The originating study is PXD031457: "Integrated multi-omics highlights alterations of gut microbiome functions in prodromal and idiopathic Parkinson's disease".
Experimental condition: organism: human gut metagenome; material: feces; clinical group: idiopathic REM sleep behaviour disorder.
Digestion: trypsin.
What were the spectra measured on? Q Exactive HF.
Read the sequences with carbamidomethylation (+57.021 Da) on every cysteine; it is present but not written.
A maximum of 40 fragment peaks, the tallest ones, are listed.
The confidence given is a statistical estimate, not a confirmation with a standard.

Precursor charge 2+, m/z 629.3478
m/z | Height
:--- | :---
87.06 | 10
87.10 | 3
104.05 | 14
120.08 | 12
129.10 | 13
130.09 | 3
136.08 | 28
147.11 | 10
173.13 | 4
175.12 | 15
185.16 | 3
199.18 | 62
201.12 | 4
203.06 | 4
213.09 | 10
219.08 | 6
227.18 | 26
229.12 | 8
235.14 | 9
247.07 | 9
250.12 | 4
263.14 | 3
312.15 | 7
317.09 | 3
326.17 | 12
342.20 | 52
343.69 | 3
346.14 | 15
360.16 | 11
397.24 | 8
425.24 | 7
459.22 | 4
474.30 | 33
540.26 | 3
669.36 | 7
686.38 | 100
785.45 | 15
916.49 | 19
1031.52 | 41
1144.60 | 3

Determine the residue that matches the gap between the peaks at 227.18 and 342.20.
The spacing comes out at 115.02. That corresponds to aspartate (D), residue mass 115.03.

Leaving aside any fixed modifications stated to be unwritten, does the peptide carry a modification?
Modifications to report: none.

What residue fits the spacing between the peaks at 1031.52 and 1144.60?
The residue mass of leucine or isoleucine (L/I) is 113.08, which matches the gap of 113.08.

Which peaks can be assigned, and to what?
175.12  y1 +R
474.30  y4 +IVS
686.38  y6 +PD
343.69  y6++
785.45  y7 +V
916.49  y8 +M
1031.52  y9 +D
1144.60  y10 +L
227.18  b2 +IL
342.20  b3 +D
669.36  b6 +MVP
199.18  a2
201.12  LD-CO internal
213.09  PD internal
219.08  DM-CO internal
229.12  LD internal
247.07  DM internal
312.15  VPD internal
326.17  PDI internal
346.14  DMV internal
360.16  LDM internal
425.24  VPDI internal
459.22  LDMV internal
104.05  immonium M

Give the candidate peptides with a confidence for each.
- ILDMVPDIVSR, probability 99%

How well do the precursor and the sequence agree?
From the calculated m/z, 629.3472, an error of +0.9 ppm follows.

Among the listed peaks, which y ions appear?
y1, y4, y6, y7, y8, y9 and y10.

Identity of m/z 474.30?
m/z 474.30, ion y4, the last 4 residues (IVSR), charge 1+.